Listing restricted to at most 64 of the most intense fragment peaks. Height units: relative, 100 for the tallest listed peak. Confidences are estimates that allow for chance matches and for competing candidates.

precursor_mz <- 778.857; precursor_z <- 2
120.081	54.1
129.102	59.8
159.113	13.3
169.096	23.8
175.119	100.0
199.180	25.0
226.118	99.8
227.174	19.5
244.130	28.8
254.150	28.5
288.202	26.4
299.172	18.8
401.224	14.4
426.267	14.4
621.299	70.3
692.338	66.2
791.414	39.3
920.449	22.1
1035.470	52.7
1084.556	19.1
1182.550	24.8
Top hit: VSGMFDEVAPAYDR
Reliability: confident
Chemical formula: C68H101N17O23S | Matched intensity: 72% | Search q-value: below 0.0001 | Stretches of unproven order: V1-G3, P10-D13
Ions assigned:
175.119,y1+ +R
621.299,y5+
692.338,y6+ +A
791.414,y7+ +V
920.449,y8+ +E
1035.470,y9+ +D
1182.550,y10+ +F
244.130,b3+ +VSG
169.096,b2-H2O+
226.118,b3-H2O+
159.113,a2+
120.081,imm(F)

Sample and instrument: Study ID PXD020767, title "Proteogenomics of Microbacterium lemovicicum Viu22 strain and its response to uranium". Source species: Microbacterium sp. LEw-1055. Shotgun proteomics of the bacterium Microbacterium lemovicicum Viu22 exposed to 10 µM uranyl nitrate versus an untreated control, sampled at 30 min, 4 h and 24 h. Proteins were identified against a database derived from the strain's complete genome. The peptides result from digestion with trypsin. Data were collected on Q Exactive HF.